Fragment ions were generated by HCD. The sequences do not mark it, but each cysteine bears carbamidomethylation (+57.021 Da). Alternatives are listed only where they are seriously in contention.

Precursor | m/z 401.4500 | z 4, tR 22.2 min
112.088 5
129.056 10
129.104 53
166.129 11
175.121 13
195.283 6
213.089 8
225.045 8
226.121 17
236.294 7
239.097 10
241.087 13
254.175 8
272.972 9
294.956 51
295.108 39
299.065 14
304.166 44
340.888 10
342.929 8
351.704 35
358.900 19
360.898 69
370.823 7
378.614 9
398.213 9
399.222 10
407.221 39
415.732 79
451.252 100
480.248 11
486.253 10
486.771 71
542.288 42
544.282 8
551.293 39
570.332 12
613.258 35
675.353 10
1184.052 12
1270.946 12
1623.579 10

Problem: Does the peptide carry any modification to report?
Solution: No reportable modification.

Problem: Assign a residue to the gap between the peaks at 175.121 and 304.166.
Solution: It works out to 129.045, which fits glutamate (E) (residue mass 129.043).

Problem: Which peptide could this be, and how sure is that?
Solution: EEDKEAAQLREER [99%]

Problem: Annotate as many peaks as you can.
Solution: y1 at 175.121, y2 at 304.166, y5^2 at 351.704, y6^2 at 415.732, y7^2 at 451.252, y8^2 at 486.771, y9^2 at 551.293, y6-NH3^2 at 407.221, y9-H2O^2 at 542.288, b2-H2O at 241.087, b5-H2O at 613.258, immonium R-NH3 at 112.088

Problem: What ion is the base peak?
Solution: Peak at m/z 451.252, assigned y7^2: the last 7 residues (AQLREER), charge 2+.

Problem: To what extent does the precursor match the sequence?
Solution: m/z (calc) = 401.4484; error = +4.0 ppm.

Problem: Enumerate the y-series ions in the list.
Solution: y1, y2, y5, y6, y7, y8 and y9.

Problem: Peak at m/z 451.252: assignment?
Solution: m/z 451.252 is due to y7^2, that is, the last 7 residues (AQLREER), charge 2+.